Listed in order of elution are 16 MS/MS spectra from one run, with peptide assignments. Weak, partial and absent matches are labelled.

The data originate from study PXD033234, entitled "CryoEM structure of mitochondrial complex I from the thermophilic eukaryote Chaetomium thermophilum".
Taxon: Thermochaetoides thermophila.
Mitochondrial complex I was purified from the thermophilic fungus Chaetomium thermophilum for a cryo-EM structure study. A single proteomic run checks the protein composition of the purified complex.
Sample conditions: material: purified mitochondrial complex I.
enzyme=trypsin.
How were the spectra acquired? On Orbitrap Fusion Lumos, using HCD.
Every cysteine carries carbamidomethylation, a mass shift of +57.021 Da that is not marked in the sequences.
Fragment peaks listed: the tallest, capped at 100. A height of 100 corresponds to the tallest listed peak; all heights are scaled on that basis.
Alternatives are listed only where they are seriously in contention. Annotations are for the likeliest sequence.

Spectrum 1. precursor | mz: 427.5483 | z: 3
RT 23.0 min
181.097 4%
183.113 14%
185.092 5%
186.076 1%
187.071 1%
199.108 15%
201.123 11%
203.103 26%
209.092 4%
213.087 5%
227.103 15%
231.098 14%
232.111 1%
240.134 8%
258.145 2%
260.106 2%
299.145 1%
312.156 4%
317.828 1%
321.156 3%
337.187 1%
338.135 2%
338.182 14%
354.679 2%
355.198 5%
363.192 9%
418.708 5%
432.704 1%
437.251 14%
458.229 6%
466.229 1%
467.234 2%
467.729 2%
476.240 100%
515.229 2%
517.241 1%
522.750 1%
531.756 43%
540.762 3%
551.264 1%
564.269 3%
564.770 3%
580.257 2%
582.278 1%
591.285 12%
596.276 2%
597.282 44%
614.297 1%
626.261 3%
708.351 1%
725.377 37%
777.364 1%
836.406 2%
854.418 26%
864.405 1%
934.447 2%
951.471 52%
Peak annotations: 338.182: y2 +YR, 437.251: y3 +V, 597.282: y4 +C, 299.145: y4^2, 725.377: y5 +K, 363.192: y5^2, 854.418: y6 +E, 951.471: y7 +P, 476.240: y7^2, 317.828: y7^3, 540.762: y8^2 +E, 591.285: y9^2 +T, 201.123: b2 +VT, 321.156: y2-NH3, 580.257: y4-NH3, 708.351: y5-NH3, 354.679: y5-NH3^2, 836.406: y6-H2O, 418.708: y6-H2O^2, 934.447: y7-NH3, 467.234: y7-H2O^2, 467.729: y7-NH3^2, 531.756: y8-H2O^2, 582.278: y9-H2O^2, 183.113: b2-H2O, 312.156: b3-H2O, 199.108: internal EP-CO, 203.103: internal TE-CO, 209.092: internal EP-H2O, 213.087: internal TE-H2O, 227.103: internal EP, 231.098: internal TE, 232.111: internal CV-CO, 240.134: internal EK-H2O, 258.145: internal EK, 260.106: internal CV, 337.187: internal PEK-H2O, 355.198: internal PEK, 515.229: internal PEKC, 517.241: internal EKCV, 551.264: internal KCVY, 614.297: internal PEKCV, 777.364: internal PEKCVY
Leading candidate: VTEPEKCVYR
Probability: 0.99
Also possible: -
Formula: C55H89N15O18S | Bonds covered: 8 of 9 | Order not fixed by the main ion series: Y9-R10

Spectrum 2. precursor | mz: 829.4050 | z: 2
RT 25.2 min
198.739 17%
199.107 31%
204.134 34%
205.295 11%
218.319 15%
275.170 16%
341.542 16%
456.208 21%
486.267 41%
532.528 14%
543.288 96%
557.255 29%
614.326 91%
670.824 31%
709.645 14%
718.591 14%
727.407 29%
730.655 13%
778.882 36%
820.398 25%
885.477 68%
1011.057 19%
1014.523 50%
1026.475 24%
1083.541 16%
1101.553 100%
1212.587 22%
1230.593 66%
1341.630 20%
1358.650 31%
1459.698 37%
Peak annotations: 204.134: y2 +GK, 275.170: y3 +A, 486.267: y5 +PN, 543.288: y6 +G, 614.326: y7 +A, 727.407: y8 +I, 885.477: y10 +GT, 1014.523: y11 +E, 1101.553: y12 +S, 1230.593: y13 +E, 1358.650: y14 +Q, 1459.698: y15 +T, 778.882: y16^2 +P, 199.107: b2 +TP, 557.255: b5 +TQE, 1083.541: y12-H2O, 1212.587: y13-H2O, 1341.630: y14-NH3, 670.824: y14-H2O^2, 1026.475: b10-H2O, 820.398: p-H2O^2, 456.208: internal PTQE
Leading candidate: TPTQESEGTIAGPNAGK
Probability: 0.99
Also possible: -
Formula: C68H112N20O28 | Bonds covered: 13 of 16 | Order not fixed by the main ion series: G8-T9, P13-N14, G16-K17

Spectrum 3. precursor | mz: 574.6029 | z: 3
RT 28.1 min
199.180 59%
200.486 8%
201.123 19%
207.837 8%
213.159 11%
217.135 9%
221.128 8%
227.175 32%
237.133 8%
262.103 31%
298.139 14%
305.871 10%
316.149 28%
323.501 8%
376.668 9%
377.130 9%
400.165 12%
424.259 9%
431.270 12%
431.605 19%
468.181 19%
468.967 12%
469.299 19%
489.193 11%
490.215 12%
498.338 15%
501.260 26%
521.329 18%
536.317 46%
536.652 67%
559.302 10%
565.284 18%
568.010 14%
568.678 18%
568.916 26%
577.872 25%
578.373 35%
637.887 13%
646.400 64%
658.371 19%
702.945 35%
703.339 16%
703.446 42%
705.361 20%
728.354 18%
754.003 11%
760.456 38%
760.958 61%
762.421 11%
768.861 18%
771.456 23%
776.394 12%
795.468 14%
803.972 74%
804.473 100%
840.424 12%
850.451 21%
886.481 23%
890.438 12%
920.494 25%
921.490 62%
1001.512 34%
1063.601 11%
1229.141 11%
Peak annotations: 705.361: y6, 776.394: y7 +A, 890.438: y8 +N, 703.339: y13^2, 768.861: y14^2 +M, 1001.512: y9-NH3, 501.260: y9-NH3^2
Leading candidate: NAMDNASKNAGEMIQK
Probability: 0.90
Also possible: -
Formula: C68H116N22O26S2 | Bonds covered: 5 of 15 | Order not fixed by the main ion series: N1-A2, D4-K8, G11-K16

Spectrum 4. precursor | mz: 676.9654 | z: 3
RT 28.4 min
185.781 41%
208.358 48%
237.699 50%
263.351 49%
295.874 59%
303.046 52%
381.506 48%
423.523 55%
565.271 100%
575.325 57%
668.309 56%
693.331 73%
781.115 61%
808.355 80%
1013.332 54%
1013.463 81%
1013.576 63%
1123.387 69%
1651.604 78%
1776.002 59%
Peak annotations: 565.271: y5, 693.331: y7 +GA, 808.355: y8 +D
Leading candidate: ELEKGSTSMEEDGAGFGER
Probability: 0.60
Also possible: -

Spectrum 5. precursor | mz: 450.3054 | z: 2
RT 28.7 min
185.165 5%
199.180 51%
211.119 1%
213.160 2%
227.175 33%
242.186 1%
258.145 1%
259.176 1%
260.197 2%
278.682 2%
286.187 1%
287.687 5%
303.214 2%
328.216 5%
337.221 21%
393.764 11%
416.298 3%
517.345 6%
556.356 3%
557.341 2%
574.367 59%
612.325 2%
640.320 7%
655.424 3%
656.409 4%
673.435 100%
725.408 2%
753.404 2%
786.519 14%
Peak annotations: 303.214: y2 +KR, 416.298: y3 +L, 517.345: y4 +T, 259.176: y4^2, 574.367: y5 +G, 287.687: y5^2, 673.435: y6 +V, 337.221: y6^2, 786.519: y7 +L, 393.764: y7^2, 227.175: b2 +LL, 286.187: y2-NH3, 556.356: y5-H2O, 557.341: y5-NH3, 278.682: y5-H2O^2, 655.424: y6-H2O, 656.409: y6-NH3, 328.216: y6-H2O^2, 199.180: a2, 185.165: internal LV-CO, 213.160: internal LV, 242.186: internal LK, 258.145: internal VGT
Leading candidate: LLVGTLKR
Probability: 0.99
Also possible: -
Formula: C41H78N12O10 | Bonds covered: 6 of 7 | Order not fixed by the main ion series: K7-R8

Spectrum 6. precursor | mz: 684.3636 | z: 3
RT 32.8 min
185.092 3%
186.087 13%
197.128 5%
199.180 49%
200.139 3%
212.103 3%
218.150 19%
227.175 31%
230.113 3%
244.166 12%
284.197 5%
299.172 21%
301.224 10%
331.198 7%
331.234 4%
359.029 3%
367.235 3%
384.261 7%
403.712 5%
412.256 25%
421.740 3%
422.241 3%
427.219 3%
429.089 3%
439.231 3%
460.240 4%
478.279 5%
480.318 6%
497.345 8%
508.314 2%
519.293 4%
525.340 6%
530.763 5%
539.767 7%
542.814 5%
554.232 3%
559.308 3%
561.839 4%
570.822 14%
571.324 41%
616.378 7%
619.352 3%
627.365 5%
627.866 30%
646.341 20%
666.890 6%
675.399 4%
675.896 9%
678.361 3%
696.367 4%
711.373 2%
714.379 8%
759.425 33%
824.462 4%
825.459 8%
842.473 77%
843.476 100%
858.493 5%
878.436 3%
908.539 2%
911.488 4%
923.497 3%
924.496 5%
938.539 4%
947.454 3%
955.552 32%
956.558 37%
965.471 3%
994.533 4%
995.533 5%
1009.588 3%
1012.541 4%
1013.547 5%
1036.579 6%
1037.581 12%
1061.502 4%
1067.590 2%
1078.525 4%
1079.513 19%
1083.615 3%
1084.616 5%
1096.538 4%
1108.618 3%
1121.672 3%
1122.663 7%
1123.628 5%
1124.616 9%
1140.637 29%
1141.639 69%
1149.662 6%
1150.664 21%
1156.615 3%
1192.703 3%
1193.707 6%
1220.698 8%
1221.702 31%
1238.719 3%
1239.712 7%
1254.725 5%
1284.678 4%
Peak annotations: 244.166: y2 +PK, 331.198: y3 +S, 460.240: y4 +E, 559.308: y5 +V, 646.341: y6 +S, 759.425: y7 +I, 858.493: y8 +V, 955.552: y9 +P, 478.279: y9^2, 1156.615: y11 +SN, 1284.678: y13 +GA, 711.373: y14^2 +H, 911.488: y18^2, 230.113: b2 +QT, 1096.538: b11, 212.103: b2-H2O, 427.219: b4-NH3, 403.712: b8-H2O^2, 878.436: b9-NH3, 439.231: b9-H2O^2, 965.471: b10-NH3, 1078.525: b11-H2O, 1079.513: b11-NH3, 539.767: b11-H2O^2, 678.361: p-H2O^3, 956.558: y9 isotope
Leading candidate: QTTLVSHGASNPVISVESPK
Probability: 0.99
Also possible: -
Formula: C88H147N25O31 | Bonds covered: 12 of 19 | Order not fixed by the main ion series: Q1-T2, T3-S6, G8-A9, S10-N11, P19-K20

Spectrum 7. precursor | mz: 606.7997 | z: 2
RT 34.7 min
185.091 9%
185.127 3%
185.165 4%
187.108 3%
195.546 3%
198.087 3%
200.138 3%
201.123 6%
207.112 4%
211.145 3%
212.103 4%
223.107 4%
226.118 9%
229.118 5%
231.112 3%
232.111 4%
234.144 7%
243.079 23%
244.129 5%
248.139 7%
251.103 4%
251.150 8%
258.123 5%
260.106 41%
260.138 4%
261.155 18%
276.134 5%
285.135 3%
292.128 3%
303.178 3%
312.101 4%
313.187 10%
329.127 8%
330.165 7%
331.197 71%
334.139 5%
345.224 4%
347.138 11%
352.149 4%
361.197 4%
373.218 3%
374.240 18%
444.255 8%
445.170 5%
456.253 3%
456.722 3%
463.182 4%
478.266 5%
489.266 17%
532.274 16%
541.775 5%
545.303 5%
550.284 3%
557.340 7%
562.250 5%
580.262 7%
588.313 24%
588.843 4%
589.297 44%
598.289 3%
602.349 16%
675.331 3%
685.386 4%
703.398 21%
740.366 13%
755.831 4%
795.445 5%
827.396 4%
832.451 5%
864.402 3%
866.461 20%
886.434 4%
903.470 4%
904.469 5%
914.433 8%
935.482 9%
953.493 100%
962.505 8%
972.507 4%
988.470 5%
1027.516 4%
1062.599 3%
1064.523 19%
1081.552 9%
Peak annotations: 261.155: y2 +NK, 374.240: y3 +L, 489.266: y4 +D, 602.349: y5 +L, 703.398: y6 +T, 866.461: y7 +Y, 953.493: y8 +S, 1081.552: y9 +Q, 260.106: b2 +MQ, 347.138: b3 +S, 244.129: y2-NH3, 685.386: y6-H2O, 935.482: y8-H2O, 1064.523: y9-NH3, 532.274: y9-H2O^2, 243.079: b2-NH3, 329.127: b3-H2O, 232.111: a2, 598.289: p-NH3^2, 201.123: internal LD-CO, 223.107: internal SY-CO, 229.118: internal LD, 251.103: internal SY, 330.165: internal TLD, 334.139: internal SYT-H2O, 352.149: internal SYT
Leading candidate: MQSYTLDLNK
Probability: 0.99
Also possible: -
Formula: C52H85N13O18S | Bonds covered: 8 of 9 | Order not fixed by the main ion series: N9-K10

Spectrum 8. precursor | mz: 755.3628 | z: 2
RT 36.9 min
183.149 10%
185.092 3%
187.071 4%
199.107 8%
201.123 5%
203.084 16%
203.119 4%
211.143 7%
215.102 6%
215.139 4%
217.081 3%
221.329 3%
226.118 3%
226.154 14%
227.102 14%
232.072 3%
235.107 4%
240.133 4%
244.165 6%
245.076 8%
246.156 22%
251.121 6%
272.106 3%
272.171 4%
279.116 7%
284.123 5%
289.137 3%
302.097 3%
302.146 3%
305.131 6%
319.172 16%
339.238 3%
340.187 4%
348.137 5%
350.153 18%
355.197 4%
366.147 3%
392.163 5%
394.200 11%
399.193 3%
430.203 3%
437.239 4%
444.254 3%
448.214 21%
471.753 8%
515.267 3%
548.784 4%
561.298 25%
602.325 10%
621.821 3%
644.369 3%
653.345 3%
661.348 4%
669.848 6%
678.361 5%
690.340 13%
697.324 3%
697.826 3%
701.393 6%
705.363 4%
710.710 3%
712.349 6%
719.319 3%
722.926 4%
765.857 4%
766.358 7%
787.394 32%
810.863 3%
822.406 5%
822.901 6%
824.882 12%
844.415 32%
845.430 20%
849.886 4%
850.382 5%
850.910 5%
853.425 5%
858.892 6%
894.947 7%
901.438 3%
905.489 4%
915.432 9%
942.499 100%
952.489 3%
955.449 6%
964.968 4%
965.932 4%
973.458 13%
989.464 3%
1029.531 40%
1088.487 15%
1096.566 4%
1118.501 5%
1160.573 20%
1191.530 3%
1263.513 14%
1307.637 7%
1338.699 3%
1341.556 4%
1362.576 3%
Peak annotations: 272.171: y2 +PR, 444.254: y4 +AT, 602.325: y6 +GT, 701.393: y7 +V, 942.499: y10 +PGS, 471.753: y10^2, 1029.531: y11 +S, 515.267: y11^2, 1160.573: y12 +M, 1307.637: y13 +F, 203.084: b2 +AM, 350.153: b3 +F, 348.137: internal FMS-H2O, 366.147: internal FMS
Leading candidate: AMFMSPGSVGTATPR
Probability: 0.99
Also possible: -
Formula: C64H104N18O20S2 | Bonds covered: 8 of 14 | Order not fixed by the main ion series: A1-M2, P6-S8, G10-T11, A12-T13, P14-R15

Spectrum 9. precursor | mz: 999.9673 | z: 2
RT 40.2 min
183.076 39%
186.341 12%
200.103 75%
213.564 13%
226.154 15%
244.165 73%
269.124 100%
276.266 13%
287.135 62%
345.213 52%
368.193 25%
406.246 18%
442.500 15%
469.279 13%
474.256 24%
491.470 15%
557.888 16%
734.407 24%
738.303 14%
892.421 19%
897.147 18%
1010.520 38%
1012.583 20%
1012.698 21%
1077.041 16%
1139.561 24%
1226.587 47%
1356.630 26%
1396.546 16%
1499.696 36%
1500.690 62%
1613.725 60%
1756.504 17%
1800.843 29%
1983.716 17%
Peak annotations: 244.165: y2 +PK, 345.213: y3 +T, 474.256: y4 +E, 734.407: y6 +FI, 1010.520: y8 +FE, 1139.561: y9 +E, 1226.587: y10 +S, 1499.696: y13 +GSE, 1613.725: y14 +N, 200.103: b2 +AQ, 287.135: b3 +S, 226.154: y2-H2O, 183.076: b2-NH3, 269.124: b3-H2O, 368.193: b4-H2O, 1500.690: y13 isotope
Leading candidate: AQSVNGSESEFEFIETPK
Probability: 0.99
Also possible: -
Formula: C87H131N21O33 | Bonds covered: 11 of 17 | Order not fixed by the main ion series: A1-Q2, G6-E8, F11-E12, F13-I14, P17-K18

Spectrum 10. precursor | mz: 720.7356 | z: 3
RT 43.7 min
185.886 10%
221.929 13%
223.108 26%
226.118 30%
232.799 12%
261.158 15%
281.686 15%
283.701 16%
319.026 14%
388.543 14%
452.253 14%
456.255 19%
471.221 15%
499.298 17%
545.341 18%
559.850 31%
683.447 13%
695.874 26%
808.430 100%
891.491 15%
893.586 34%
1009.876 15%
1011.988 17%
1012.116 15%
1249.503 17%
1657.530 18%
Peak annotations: 456.255: y4, 695.874: y14^2, 808.430: y17^2 +PGA, 545.341: b5, 226.118: internal PGA
Leading candidate: GKFLVPGAPTGLTGLGTHPSPR
Probability: 0.60
Also possible: -

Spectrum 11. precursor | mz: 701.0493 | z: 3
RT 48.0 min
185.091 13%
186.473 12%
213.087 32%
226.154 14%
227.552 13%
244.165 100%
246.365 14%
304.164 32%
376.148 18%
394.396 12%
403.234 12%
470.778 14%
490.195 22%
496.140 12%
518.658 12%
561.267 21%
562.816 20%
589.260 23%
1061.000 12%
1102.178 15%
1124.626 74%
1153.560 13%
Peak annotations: 244.165: y2 +PK, 470.778: y9^2, 1124.626: y11 +PS, 562.816: y11^2, 226.154: y2-H2O, 185.091: internal PS, 304.164: internal VGF, 403.234: internal VGFV
Leading candidate: AGAFEVGFVVPSPEVAATKPK
Probability: 0.60
Also possible: -

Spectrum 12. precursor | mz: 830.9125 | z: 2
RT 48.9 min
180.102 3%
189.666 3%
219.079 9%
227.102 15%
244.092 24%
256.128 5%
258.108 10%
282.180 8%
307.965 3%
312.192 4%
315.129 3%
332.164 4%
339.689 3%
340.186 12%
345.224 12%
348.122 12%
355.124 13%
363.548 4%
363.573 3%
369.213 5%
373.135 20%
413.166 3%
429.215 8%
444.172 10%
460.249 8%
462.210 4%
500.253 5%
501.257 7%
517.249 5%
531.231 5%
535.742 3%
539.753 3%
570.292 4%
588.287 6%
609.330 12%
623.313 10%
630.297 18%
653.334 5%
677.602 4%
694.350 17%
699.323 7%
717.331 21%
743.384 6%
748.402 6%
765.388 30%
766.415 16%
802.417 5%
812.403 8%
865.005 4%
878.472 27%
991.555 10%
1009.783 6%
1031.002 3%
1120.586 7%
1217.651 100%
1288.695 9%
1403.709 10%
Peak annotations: 345.224: y3 +AVR, 460.249: y4 +D, 623.313: y5 +Y, 694.350: y6 +A, 765.388: y7 +A, 878.472: y8 +L, 991.555: y9 +I, 1217.651: y11 +PE, 609.330: y11^2, 1288.695: y12 +A, 1403.709: y13 +D, 258.108: b3 +(ac)-SGA, 373.135: b4 +D, 444.172: b5 +A, 355.124: b4-H2O, 227.102: internal PE, 244.092: internal GAD, 315.129: internal GADA, 340.186: internal PEI, 413.166: internal DAPE
Leading candidate: (ac)-SGADAPEILAAYDAVR
Probability: 0.99
Also possible: -
Formula: C72H113N19O26 | Bonds covered: 10 of 15 | Order not fixed by the main ion series: S1-A3, P6-E7, A14-R16

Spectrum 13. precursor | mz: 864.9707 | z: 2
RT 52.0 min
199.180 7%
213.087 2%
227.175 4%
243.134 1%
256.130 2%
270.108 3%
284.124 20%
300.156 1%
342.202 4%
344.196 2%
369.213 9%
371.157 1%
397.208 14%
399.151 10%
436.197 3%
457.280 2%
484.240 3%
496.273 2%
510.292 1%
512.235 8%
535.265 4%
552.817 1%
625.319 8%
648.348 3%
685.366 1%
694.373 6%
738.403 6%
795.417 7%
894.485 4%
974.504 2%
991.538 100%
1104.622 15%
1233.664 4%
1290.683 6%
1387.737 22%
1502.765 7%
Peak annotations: 436.197: y3 +TCR, 535.265: y4 +V, 648.348: y5 +I, 795.417: y6 +F, 894.485: y7 +V, 991.538: y8 +P, 1104.622: y9 +I, 552.817: y9^2, 1233.664: y10 +E, 1290.683: y11 +G, 1387.737: y12 +P, 694.373: y12^2, 1502.765: y13 +D, 227.175: b2 +IL, 342.202: b3 +D, 496.273: b5 +PG, 625.319: b6 +E, 738.403: b7 +I, 974.504: y8-NH3, 685.366: y12-H2O^2, 199.180: a2, 213.087: internal DP, 243.134: internal EI, 270.108: internal DPG, 284.124: internal PGE, 300.156: internal GEI, 344.196: internal PVF, 397.208: internal PGEI, 399.151: internal DPGE, 457.280: internal IPVF
Leading candidate: ILDPGEIPVFIVTCR
Probability: 0.99
Also possible: -
Formula: C79H129N19O22S | Bonds covered: 11 of 14 | Order not fixed by the main ion series: T13-R15

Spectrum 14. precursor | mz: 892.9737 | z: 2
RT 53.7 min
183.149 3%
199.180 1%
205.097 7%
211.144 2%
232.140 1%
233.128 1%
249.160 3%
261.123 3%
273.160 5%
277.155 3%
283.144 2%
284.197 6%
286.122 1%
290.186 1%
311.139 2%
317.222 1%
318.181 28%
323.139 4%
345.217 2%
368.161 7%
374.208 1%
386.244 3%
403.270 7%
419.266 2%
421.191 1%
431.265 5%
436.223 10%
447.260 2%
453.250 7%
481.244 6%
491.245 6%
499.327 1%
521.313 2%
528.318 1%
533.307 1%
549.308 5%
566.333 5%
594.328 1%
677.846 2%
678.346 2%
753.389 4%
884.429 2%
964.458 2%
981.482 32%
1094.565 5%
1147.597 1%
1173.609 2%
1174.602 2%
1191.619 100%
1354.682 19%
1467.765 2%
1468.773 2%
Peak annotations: 232.140: y2 +GR, 533.307: y5 +SLT, 753.389: y7 +GY, 884.429: y8 +M, 981.482: y9 +P, 491.245: y9^2, 1094.565: y10 +L, 1191.619: y11 +P, 1354.682: y12 +Y, 677.846: y12^2, 1467.765: y13 +L, 205.097: b2 +FG, 318.181: b3 +L, 431.265: b4 +L, 594.328: b5 +Y, 964.458: y9-NH3, 1173.609: y11-H2O, 1174.602: y11-NH3, 290.186: a3, 403.270: a4, 566.333: a5, 183.149: internal PL-CO, 211.144: internal PL, 233.128: internal YP-CO, 249.160: internal LY-CO, 261.123: internal YP, 277.155: internal LY, 284.197: internal GLL, 286.122: internal PMG, 374.208: internal LYP, 447.260: internal GLLY, 678.346: y12^2 isotope, 1468.773: y13 isotope
Leading candidate: FGLLYPLPMGYSLTGR
Probability: 0.99
Also possible: -
Formula: C85H129N19O21S | Bonds covered: 10 of 15 | Order not fixed by the main ion series: F1-G2, G10-Y11, S12-T14, G15-R16

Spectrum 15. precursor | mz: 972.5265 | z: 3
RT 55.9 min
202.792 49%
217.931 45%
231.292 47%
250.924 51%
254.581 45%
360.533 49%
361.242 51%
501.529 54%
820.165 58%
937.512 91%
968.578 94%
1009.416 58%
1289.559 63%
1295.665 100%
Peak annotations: 937.512: y9, 1295.665: y13, 968.578: b10
Leading candidate: LAKEGTAVVVPGNVGDIGGMIATALSVYGR
Probability: 0.60
Also possible: -

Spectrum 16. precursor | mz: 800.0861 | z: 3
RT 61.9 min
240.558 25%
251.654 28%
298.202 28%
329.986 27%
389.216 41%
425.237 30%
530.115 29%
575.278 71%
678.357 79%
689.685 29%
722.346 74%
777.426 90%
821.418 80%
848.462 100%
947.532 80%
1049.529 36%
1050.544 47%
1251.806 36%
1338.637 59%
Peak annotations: 389.216: y3 +VDR, 575.278: y5 +GE, 722.346: y6 +F, 821.418: y7 +V, 1049.529: y9 +DL, 1338.637: y12 +GTM, 678.357: b7, 777.426: b8 +V, 848.462: b9 +A, 947.532: b10 +V
Leading candidate: GHLLADAVAVIGTMDLVFGEVDR
Probability: 0.90
Also possible: -
Formula: C106H172N28O33S | Bonds covered: 10 of 22 | Order not fixed by the main ion series: G1-A7, G12-M14, D15-L16, G19-E20, V21-R23